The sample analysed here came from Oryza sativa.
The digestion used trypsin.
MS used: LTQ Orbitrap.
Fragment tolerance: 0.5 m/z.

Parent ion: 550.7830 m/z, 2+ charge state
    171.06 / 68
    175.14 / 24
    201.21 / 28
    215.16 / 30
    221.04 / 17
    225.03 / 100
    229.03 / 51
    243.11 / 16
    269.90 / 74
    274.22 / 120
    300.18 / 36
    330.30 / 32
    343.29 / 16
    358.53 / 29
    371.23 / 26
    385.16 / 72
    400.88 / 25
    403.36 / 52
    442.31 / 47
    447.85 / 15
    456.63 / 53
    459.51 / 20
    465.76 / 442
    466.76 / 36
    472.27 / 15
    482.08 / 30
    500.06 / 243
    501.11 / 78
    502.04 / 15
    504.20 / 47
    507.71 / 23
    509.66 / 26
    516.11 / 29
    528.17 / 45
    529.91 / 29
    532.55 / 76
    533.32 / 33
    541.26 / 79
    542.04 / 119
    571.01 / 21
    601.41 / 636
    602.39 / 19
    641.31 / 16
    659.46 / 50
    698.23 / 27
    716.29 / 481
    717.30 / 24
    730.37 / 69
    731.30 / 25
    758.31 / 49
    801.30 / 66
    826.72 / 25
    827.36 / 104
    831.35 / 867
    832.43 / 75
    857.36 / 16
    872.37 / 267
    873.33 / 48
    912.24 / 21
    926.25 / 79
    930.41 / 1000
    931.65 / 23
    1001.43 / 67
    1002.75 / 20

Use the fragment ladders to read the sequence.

The uncharged mass of the precursor at m/z 550.7830 (2+) is 1099.551 Da.

Reading from the C-terminal end, the y series starts at water plus a proton (19.018):
y1 175.14: +156.12 = R
y2 274.22: +99.08 = V
y4 504.20: +229.98 = a gap consistent with D + D, or E + T, or M + V
y5 601.41: +97.21 = P
y6 716.29: +114.88 = D
y7 831.35: +115.06 = D
y8 930.41: +99.06 = V
y9 1001.43: +71.02 = A
From the last y ion up to MH+: 99.13 = V

b ladder from the N-terminus, baseline proton = 1.007:
b2 171.06: +170.05 = a gap consistent with A + V, or G + L/I
b? 500.06: +329.00 = an unread stretch
b? 827.36: +327.30 = an unread stretch
Gap between the last b ion and the whole peptide (MH+, less water): 255.19 = a gap consistent with R + V

These singly charged ions give only part of the sequence: VAVDDP(229.98 Da)VR.

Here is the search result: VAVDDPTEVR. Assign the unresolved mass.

Gap 229.98 -> TE (230.090)
Peptide mass: 1099.551 Da (calculated).

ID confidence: 0.99
Annotated peaks:
b2+ 171.06
y1+ 175.14
y2+ 274.22
y8++ 465.76
b5-H2O+ 482.08
b5+ 500.06
b5+ isotope 501.11
y4+ 504.20
prec-H2O++ 542.04
y5+ 601.41
y5+ isotope 602.39
y6+ 716.29
y6+ isotope 717.30
b8+ 827.36
y7+ 831.35
y7+ isotope 832.43
y8+ 930.41
y9+ 1001.43